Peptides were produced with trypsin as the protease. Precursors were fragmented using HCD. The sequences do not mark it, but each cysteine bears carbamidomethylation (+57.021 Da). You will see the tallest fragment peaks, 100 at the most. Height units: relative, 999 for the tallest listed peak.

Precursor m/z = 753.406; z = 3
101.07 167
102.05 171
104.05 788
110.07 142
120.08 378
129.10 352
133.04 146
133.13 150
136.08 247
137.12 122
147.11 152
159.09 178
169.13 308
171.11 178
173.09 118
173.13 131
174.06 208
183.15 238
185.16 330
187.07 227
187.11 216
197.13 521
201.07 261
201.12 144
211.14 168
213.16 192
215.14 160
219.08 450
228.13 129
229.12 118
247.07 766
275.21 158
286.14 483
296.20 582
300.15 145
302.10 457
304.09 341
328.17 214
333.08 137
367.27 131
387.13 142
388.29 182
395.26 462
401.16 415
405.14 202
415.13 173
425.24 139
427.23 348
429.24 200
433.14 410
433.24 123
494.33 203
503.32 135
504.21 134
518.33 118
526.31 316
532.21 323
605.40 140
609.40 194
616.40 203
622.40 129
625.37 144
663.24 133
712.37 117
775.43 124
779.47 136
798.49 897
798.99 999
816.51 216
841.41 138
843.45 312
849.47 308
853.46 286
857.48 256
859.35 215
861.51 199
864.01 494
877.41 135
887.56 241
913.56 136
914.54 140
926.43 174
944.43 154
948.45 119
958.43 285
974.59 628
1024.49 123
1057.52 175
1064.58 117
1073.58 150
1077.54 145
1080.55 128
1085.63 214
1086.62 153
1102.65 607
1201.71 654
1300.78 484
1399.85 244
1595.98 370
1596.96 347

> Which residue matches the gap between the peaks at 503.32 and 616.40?
The gap amounts to 113.08; the matching residue is leucine or isoleucine (L/I) at residue mass 113.08.

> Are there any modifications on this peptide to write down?
Modifications to report: none.

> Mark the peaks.
y1 = 147.11; y2 = 275.21; y3 = 388.29; y4 = 503.32; y5 = 616.40; y7 = 816.51; y8 = 887.56; y9 = 974.59; y10 = 1102.65; y11 = 1201.71; y12 = 1300.78; y13 = 1399.85; y15 = 1595.98; y15++ = 798.49; y16++ = 864.01; b2 = 247.07; b3 = 304.09; b4 = 433.14; b5 = 532.21; b6 = 663.24; b8 = 859.35; b9 = 958.43; b10 = 1057.52; y1-H2O = 129.10; y10-NH3 = 1085.63; b4-H2O = 415.13; a2 = 219.08; a4 = 405.14; a5 = 504.21; int(GEV) = 286.14; int(PVV) = 296.20; int(DGE) = 302.10; int(VMP) = 328.17; int(PVVV) = 395.26; int(DGEV) = 401.16; int(PVVVV) = 494.33; imm Q = 101.07; imm E = 102.05; imm M = 104.05; y15++ isotope = 798.99

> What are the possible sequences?
* MDGEVMPVVVVQSATVLDLKK (very high)

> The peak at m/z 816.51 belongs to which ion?
m/z 816.51 is identified as y7, representing the last 7 residues (TVLDLKK), charge 1+.

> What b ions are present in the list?
b2, b3, b4, b5, b6, b8, b9 and b10.